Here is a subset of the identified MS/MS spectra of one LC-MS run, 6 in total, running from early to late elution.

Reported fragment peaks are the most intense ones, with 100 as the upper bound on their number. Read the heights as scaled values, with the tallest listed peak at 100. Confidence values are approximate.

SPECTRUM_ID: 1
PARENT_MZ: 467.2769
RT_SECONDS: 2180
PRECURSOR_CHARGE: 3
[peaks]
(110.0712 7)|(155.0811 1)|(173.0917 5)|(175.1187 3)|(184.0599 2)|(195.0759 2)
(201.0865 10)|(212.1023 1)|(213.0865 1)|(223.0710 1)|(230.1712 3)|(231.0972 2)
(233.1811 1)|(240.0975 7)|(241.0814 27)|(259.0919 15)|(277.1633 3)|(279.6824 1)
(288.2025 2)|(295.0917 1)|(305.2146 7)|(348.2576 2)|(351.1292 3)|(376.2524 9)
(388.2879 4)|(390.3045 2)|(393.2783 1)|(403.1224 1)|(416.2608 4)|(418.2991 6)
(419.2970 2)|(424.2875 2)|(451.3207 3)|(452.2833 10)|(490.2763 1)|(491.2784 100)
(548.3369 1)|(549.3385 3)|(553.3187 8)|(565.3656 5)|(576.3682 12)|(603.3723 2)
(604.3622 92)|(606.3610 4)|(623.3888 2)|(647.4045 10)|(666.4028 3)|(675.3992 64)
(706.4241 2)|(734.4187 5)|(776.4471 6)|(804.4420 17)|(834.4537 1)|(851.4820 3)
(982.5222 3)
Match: (tmtpro)-LMGQIHQLR (0.99)
Error: -0.1 ppm
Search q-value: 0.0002
Fragment assignments: y1 at 175.12, y2 at 288.20, y3 at 416.26, y4 at 553.32, y4²⁺ at 277.16, y5 at 666.40, y7 at 851.48, y8 at 982.52, b1 at 418.30, b2 at 549.34, b3 at 606.36, b4 at 734.42, y7-NH3 at 834.45, a1 at 390.30, a4 at 706.42, immonium H at 110.07, cleaved tag at 305.21

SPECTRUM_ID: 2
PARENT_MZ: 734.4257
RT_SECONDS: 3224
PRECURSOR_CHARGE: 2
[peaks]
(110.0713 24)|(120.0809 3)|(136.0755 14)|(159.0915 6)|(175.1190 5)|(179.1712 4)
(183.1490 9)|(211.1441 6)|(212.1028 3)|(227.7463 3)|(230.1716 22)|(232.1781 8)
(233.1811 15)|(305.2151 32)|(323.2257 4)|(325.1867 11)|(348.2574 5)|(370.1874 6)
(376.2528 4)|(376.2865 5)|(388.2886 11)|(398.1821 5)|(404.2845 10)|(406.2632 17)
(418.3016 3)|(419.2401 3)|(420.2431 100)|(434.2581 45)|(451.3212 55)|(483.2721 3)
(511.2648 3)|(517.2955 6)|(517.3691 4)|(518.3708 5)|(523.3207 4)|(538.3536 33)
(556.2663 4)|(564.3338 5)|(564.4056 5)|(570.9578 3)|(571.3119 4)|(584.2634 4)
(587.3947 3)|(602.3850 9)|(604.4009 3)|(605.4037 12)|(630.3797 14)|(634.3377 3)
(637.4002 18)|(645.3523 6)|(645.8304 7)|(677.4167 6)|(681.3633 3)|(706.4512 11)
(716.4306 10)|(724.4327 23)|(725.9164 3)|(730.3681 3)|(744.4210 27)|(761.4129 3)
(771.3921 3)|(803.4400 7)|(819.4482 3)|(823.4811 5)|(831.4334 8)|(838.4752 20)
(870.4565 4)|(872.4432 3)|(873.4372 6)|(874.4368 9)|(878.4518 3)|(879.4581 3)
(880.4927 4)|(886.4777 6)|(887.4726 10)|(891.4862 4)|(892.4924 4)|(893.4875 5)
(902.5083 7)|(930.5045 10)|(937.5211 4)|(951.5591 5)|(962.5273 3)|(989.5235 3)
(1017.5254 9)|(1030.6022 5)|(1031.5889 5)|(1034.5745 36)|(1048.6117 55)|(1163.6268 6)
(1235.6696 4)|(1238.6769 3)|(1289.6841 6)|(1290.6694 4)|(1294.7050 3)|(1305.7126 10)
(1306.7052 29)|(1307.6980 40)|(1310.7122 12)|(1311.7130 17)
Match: (tmtpro)-DPLNWSK(tmtpro) (0.99)
Error: -0.7 ppm
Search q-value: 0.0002
Fragment assignments: y1 at 451.32, y2 at 538.35, y3 at 724.43, y4 at 838.48, y5 at 951.56, y6 at 1048.61, b1 at 420.24, b2 at 517.30, b3 at 630.38, b4 at 744.42, b5 at 930.50, b6 at 1017.53, y6-H2O at 1030.60, y6-NH3 at 1031.59, a3 at 602.39, a4 at 716.43, a5 at 902.51, precursor-NH3²⁺ at 725.92, internal PLN at 325.19, internal PLNW at 511.26, immonium W at 159.09, cleaved tag at 305.22

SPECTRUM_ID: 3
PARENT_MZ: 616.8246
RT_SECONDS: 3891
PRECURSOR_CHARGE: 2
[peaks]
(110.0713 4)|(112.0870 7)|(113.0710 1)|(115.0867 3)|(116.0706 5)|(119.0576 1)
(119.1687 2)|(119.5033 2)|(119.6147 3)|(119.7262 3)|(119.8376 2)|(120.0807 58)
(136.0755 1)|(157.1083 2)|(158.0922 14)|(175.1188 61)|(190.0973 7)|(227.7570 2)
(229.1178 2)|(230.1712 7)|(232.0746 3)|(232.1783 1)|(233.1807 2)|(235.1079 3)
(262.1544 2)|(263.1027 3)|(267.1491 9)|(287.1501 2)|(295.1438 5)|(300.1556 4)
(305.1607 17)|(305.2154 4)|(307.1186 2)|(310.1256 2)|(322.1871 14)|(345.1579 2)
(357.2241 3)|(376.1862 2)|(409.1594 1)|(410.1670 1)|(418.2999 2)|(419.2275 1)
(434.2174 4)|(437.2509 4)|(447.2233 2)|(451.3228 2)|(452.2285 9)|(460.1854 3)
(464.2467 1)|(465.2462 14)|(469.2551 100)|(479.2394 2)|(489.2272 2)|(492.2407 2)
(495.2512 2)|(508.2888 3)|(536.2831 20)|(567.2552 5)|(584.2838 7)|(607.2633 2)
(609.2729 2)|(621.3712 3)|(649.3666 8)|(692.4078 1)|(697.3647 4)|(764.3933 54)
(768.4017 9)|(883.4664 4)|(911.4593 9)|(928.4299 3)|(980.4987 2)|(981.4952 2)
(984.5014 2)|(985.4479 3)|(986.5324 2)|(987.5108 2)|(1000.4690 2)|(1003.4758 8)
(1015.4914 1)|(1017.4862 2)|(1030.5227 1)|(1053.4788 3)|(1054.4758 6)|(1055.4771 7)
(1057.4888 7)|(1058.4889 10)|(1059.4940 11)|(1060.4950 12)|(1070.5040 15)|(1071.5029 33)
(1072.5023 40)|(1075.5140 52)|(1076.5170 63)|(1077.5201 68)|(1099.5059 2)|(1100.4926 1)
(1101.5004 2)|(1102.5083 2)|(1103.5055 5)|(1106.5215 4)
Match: (tmtpro)-C(cam)ALDFFR (0.99)
Error: +0.2 ppm
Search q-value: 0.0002
Fragment assignments: y1 at 175.12, y2 at 322.19, y3 at 469.26, y4 at 584.28, y5 at 697.36, y6 at 768.40, b1 at 465.25, b2 at 536.28, b3 at 649.37, b4 at 764.39, b5 at 911.46, y1-H2O at 157.11, y1-NH3 at 158.09, y2-NH3 at 305.16, y3-NH3 at 452.23, y4-NH3 at 567.26, a1 at 437.25, a2 at 508.29, a3 at 621.37, a5 at 883.47, internal LD at 229.12, internal DF-CO at 235.11, internal DF at 263.10, internal FF-CO at 267.15, internal FF at 295.14, internal ALD at 300.16, internal LDF at 376.19, internal ALDF at 447.22, immonium R-NH3 at 112.09, immonium F at 120.08, cleaved tag at 305.22

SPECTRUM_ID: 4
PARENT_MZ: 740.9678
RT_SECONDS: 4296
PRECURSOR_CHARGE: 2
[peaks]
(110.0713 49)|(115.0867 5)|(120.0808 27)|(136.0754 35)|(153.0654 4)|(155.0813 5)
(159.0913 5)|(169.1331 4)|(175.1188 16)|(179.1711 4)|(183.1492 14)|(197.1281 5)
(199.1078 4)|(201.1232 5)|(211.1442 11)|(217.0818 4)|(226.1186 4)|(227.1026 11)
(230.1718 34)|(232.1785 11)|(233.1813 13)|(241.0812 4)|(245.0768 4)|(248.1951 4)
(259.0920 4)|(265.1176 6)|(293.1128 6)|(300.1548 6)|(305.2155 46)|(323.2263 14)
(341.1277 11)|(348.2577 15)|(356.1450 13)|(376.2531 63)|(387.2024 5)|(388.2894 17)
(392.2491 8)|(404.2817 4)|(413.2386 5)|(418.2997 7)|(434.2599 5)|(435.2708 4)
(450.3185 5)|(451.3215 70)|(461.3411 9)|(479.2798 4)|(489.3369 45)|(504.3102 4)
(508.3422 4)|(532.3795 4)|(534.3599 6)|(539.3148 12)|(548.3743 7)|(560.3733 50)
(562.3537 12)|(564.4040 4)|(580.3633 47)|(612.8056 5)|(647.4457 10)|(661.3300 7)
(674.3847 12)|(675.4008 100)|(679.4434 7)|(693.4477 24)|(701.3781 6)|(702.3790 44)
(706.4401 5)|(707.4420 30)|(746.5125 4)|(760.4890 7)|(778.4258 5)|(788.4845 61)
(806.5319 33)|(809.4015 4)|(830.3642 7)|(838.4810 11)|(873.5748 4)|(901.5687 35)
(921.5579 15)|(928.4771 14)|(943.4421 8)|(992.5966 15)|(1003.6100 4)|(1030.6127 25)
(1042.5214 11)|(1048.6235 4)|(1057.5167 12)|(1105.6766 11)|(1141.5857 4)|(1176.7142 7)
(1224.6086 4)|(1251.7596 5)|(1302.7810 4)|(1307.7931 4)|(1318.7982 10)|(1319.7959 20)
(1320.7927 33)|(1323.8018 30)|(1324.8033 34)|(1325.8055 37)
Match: (tmtpro)-ALADLIEK(tmtpro) (0.99)
Error: +3.6 ppm
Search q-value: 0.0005
Fragment assignments: y1 at 451.32, y2 at 580.36, y3 at 693.45, y4 at 806.53, y5 at 921.56, y6 at 992.60, y7 at 1105.68, b1 at 376.25, b2 at 489.34, b3 at 560.37, b4 at 675.40, b5 at 788.48, b6 at 901.57, b7 at 1030.61, y2-H2O at 562.35, a1 at 348.26, a2 at 461.34, a3 at 532.38, a5 at 760.49, a6 at 873.57, internal LAD at 300.15, internal LADL at 413.24, cleaved tag at 305.22

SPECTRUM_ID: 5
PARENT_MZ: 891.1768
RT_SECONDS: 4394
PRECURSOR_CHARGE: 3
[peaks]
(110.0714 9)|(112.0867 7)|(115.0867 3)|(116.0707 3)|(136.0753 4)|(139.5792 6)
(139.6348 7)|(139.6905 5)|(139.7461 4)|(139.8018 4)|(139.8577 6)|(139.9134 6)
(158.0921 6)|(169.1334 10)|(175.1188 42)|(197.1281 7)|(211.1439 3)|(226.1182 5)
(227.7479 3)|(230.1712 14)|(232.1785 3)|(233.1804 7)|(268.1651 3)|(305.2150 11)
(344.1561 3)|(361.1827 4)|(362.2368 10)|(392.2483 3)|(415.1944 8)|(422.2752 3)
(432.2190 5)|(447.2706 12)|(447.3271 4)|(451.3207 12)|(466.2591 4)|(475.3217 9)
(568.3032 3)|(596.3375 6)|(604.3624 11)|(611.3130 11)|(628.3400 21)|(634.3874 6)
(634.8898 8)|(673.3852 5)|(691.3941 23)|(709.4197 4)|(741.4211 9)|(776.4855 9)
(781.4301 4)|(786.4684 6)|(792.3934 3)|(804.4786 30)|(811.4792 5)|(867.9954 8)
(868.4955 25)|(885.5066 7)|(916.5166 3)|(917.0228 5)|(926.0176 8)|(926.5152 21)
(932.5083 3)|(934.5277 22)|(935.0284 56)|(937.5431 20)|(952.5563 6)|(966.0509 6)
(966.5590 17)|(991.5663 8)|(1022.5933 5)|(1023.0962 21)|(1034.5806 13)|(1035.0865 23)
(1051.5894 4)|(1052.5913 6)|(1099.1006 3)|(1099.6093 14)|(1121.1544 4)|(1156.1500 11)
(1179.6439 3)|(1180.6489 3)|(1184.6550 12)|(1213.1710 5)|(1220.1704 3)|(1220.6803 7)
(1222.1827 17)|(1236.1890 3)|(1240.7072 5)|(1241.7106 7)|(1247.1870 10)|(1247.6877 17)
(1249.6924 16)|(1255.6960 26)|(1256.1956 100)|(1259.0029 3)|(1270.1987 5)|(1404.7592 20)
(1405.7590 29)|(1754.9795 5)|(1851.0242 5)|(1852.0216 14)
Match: (tmtpro)-GLESLPPLRPQQNPVLPVAGER (0.99)
Error: -2.1 ppm
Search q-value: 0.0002
Fragment assignments: y1 at 175.12, y3 at 361.18, y4 at 432.22, y6 at 628.34, y7 at 741.42, y9 at 937.54, y10 at 1051.59, y11 at 1179.64, y13 at 1404.76, y17²⁺ at 934.53, y19²⁺ at 1034.58, y20²⁺ at 1099.10, b1 at 362.24, b2 at 475.32, b3 at 604.36, b4 at 691.39, b5 at 804.48, b9²⁺ at 634.39, b13²⁺ at 868.00, b14²⁺ at 916.52, b15²⁺ at 966.05, b16²⁺ at 1022.59, y1-NH3 at 158.09, y3-NH3 at 344.16, y4-NH3 at 415.19, y6-NH3 at 611.31, y17-NH3 at 1851.02, y17-NH3²⁺ at 926.02, b4-H2O at 673.39, b5-H2O at 786.47, b21-NH3²⁺ at 1240.71, a2 at 447.33, a5 at 776.49, precursor-NH3³⁺ at 885.51, internal PVA at 268.17, immonium R-NH3 at 112.09, cleaved tag at 305.22, b9²⁺ iso1 at 634.89, b14²⁺ iso1 at 917.02, y19²⁺ iso1 at 1035.09, y11 iso1 at 1180.65, y13 iso1 at 1405.76

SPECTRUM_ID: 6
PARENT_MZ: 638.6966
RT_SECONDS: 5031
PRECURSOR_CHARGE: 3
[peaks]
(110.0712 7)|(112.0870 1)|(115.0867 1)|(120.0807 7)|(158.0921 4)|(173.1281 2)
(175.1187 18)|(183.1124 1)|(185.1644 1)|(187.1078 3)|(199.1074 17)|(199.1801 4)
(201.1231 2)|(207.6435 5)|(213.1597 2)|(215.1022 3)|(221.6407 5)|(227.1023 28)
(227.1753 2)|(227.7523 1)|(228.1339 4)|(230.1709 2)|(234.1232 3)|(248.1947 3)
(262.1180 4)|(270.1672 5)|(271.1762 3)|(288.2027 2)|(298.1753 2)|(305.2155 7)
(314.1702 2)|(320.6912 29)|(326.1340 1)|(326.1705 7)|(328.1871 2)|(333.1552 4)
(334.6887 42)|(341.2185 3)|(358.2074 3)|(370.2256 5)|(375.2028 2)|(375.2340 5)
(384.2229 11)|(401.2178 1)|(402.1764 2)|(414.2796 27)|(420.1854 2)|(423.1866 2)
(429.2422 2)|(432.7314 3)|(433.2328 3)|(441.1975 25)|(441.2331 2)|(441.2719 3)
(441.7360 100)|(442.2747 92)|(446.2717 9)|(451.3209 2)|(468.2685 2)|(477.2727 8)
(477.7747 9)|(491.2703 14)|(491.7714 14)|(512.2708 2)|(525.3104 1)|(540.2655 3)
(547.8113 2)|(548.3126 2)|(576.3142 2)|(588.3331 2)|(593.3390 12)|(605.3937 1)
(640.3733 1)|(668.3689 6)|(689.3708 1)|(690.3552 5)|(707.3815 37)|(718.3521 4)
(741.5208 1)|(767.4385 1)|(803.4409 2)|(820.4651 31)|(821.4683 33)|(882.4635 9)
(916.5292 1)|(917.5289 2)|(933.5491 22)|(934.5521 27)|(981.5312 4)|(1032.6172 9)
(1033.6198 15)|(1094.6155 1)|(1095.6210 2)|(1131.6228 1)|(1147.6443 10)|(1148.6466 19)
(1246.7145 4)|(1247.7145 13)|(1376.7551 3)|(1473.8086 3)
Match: (tmtpro)-HPEVDVLINFASLR (0.99)
Error: -0.8 ppm
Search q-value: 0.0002
Fragment assignments: y1 at 175.12, y2 at 288.20, y3 at 375.23, y4 at 446.27, y5 at 593.34, y6 at 707.38, y7 at 820.47, y8 at 933.55, y9 at 1032.62, y10 at 1147.64, y11 at 1246.71, b1 at 442.27, b1²⁺ at 221.64, b2²⁺ at 270.17, b3 at 668.37, b3²⁺ at 334.69, b4 at 767.44, b4²⁺ at 384.22, b5 at 882.46, b5²⁺ at 441.74, b6 at 981.53, b6²⁺ at 491.27, b7 at 1094.62, b7²⁺ at 547.81, y1-NH3 at 158.09, y2-NH3 at 271.18, y3-NH3 at 358.21, y4-NH3 at 429.24, y5-NH3 at 576.31, y6-H2O at 689.37, y6-NH3 at 690.36, y7-NH3 at 803.44, y8-NH3 at 916.53, b5-H2O²⁺ at 432.73, a1 at 414.28, a3 at 640.37, internal SL-CO at 173.13, internal SL-H2O at 183.11, internal VL-CO at 185.16, internal VD-CO at 187.11, internal PE-CO at 199.11, internal LI-CO at 199.18, internal SL at 201.12, internal VL at 213.16, internal VD at 215.10, internal PE at 227.10, internal LI at 227.18, internal IN at 228.13, internal NF-CO at 234.12, internal NF at 262.12, internal VDV at 314.17, internal PEV at 326.17, internal DVL at 328.19, internal NFA at 333.16, internal LIN at 341.22, internal INF at 375.20, internal NFAS at 420.19, internal PEVD at 441.20, internal DVLI at 441.27, internal PEVDV at 540.27, immonium H at 110.07, immonium R-NH3 at 112.09, immonium F at 120.08, cleaved tag at 305.22, b6²⁺ iso1 at 491.77, b7²⁺ iso1 at 548.31, y7 iso1 at 821.47, b7 iso1 at 1095.62

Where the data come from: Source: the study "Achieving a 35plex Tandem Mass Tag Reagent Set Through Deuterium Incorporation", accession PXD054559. The sample originates from Homo sapiens. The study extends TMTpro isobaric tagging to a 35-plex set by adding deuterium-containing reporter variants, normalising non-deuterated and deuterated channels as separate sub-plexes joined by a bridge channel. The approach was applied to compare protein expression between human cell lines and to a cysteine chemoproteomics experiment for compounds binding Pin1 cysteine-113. Conditions of this sample: material: cells. Digested with trypsin. Fragmentation technique: HCD.